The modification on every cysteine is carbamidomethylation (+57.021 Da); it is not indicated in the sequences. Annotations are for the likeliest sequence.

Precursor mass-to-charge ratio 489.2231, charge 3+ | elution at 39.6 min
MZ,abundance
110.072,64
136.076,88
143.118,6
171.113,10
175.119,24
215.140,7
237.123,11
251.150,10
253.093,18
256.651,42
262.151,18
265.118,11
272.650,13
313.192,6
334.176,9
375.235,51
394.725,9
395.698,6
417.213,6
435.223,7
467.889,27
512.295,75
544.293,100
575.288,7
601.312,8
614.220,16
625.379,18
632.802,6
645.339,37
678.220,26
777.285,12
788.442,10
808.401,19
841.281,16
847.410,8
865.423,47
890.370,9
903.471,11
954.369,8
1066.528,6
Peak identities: imm. Y 136.076, y4 512.295, imm. H 110.072, y3 375.235, y4²⁺ 256.651, prec-CH4SO³⁺ 467.889, b5 678.220, y1 175.119, b2 253.093, y2 262.151, y5 625.379, b6 841.281, b5-CH4SO 614.220, b6-CH4SO 777.285, y7 903.471, y6 788.442, LH internal 251.150, y6²⁺ 394.725, b7-CH4SO 890.370, b7 954.369, y5²⁺ 313.192, y8 1066.528
Interpretation: HDM[+15.9949]YDYLHLSR (confidence 99%)
Chemical formula: C64H92N18O20S | Monoisotopic mass: 1464.6456 Da | Intensity explained: 64% | Bonds covered: 9 of 10 | Source protein: Platelet-activating factor acetylhydrolase IB subunit alpha1 (PAFAH1B3, Q15102) | Location: 188-198 | Species: Homo sapiens | Neutral mass: 1464.647 Da | Residues the ladder does not order: H1-D2

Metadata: The material is from Homo sapiens. The fragments were produced by HCD.